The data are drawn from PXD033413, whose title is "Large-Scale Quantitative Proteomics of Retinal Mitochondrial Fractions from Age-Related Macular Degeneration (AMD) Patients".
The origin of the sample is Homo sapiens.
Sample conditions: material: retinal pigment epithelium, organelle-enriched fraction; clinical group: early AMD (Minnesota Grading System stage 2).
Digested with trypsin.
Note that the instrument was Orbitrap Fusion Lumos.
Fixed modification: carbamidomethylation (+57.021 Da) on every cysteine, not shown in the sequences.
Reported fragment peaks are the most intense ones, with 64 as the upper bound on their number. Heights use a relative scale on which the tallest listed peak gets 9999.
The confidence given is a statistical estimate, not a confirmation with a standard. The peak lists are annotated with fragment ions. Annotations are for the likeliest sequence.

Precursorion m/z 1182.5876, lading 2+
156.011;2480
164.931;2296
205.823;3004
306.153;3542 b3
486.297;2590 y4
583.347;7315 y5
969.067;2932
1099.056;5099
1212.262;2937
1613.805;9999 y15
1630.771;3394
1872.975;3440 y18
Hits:
- APHWTSAPLTEASAHSHPPEIK: 60%